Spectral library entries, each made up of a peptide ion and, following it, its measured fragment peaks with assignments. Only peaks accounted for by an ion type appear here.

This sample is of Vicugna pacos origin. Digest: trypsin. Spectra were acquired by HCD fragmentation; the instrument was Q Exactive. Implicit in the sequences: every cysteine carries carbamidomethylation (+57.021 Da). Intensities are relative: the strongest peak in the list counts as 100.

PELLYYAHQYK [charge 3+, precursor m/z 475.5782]
101.071 5 Q immonium
102.055 9 E immonium
110.071 55 H immonium
129.102 22 y1-H2O
130.086 9 y1-NH3
136.075 100 Y immonium
147.112 11 y1
199.107 25 a2
199.180 12 internal LL-CO
209.103 11 internal AH
215.138 20 internal EL-CO
227.102 28 b2
227.175 5 internal LL
243.133 9 internal EL
266.124 13 internal HQ
337.160 7 internal AHQ
340.185 15 b3
372.165 5 internal YAH
420.224 5 y3-H2O
421.207 6 y3-NH3
438.233 3 y3
453.270 3 b4
500.223 4 internal YAHQ
575.292 5 y4
809.387 3 y6
Probability: 99%